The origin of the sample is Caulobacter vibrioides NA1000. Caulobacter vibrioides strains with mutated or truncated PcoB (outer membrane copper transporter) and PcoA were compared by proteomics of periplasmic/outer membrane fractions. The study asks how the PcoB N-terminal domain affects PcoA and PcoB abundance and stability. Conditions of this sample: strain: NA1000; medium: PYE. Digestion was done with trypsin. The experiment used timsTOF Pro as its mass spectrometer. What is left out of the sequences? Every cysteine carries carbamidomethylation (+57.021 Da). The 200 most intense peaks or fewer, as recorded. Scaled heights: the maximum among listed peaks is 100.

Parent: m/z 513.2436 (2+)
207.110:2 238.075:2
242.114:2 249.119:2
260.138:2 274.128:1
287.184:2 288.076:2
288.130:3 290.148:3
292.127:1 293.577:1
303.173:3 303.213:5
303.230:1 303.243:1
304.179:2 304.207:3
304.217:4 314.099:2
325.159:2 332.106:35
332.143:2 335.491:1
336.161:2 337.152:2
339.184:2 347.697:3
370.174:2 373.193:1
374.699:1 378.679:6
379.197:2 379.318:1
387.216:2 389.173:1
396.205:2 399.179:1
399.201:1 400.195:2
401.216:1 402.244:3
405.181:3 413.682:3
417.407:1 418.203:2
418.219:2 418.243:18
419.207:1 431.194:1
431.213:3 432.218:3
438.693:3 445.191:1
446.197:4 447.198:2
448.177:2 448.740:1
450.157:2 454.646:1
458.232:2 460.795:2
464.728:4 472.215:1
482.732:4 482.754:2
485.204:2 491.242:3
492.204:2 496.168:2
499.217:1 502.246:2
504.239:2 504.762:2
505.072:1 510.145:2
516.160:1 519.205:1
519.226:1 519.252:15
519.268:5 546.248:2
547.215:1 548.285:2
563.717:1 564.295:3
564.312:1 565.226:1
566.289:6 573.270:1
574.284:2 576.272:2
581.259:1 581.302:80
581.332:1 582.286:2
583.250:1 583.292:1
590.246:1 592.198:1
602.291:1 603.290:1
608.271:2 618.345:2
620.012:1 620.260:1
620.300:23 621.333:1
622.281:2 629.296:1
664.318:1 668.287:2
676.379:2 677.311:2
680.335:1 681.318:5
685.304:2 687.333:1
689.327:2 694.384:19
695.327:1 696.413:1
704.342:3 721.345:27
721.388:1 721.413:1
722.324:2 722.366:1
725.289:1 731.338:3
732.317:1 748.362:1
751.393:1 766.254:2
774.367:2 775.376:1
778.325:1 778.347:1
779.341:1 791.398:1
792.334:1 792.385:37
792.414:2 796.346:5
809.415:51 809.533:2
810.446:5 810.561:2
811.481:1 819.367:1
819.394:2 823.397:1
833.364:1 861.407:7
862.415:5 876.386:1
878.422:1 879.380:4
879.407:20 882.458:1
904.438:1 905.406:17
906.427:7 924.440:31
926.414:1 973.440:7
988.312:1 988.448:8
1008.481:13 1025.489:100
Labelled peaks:
| m/z | ion |
|---|---|
| 303.213 | y2 +RK |
| 418.243 | y3 +D |
| 581.302 | y4 +Y |
| 694.384 | y5 +L |
| 347.697 | y5²⁺ |
| 809.415 | y6 +D |
| 924.440 | y7 +D |
| 332.106 | b3 +TDD |
| 445.191 | b4 +L |
| 879.380 | b7 +YDR |
| 401.216 | y3-NH3 |
| 676.379 | y5-H2O |
| 339.184 | y5-NH3²⁺ |
| 791.398 | y6-H2O |
| 792.385 | y6-NH3 |
| 396.205 | y6-H2O²⁺ |
| 906.427 | y7-H2O |
| 314.099 | b3-H2O |
| 590.246 | b5-H2O |
| 431.194 | b7-H2O²⁺ |
| 504.239 | prec-H2O²⁺ |
| 1025.489 | prec |
| 548.285 | int(LYDR) |
Rank 1: TDDLYDRK
Est. probability: 99%
Competing matches: none close
Elemental formula: C43H68N12O17
Share of listed intensity explained: 51%
Cleavages seen: 7 of 7
Neutral mass: 1024.473 Da
Order not shown by the fragments: none